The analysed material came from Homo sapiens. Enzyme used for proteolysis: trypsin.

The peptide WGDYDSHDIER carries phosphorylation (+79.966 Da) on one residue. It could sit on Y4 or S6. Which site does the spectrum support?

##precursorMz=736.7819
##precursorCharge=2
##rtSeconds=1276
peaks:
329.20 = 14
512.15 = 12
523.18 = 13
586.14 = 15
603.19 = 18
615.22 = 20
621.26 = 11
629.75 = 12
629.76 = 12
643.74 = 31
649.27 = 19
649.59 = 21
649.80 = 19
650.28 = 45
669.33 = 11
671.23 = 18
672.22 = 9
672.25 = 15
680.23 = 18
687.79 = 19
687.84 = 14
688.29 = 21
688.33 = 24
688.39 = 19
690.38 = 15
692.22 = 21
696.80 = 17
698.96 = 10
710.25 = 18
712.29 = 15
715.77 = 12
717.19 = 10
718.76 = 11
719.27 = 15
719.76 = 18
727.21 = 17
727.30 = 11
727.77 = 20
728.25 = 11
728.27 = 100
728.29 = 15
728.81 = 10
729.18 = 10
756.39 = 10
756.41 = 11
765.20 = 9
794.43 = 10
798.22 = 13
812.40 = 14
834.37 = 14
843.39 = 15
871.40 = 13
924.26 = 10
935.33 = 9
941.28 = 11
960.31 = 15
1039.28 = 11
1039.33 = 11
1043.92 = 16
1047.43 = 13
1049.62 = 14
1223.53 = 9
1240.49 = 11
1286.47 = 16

The assignment to Y4 agrees with b5 at 717.19 and y7 at 871.40, while the assignment to S6 does not. WGDY[Phospho]DSHDIER, with Y4 as the site.

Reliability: 99%
Peak identities: {"669.33": "y5", "871.40": "y7", "615.22": "y9^2", "1286.47": "y10", "643.74": "y10^2", "717.19": "b5", "941.28": "b7", "687.79": "prec-H3PO4^2", "727.77": "prec-H2O^2", "728.27": "prec-NH3^2", "688.29": "prec-H3PO4^2 M+1"}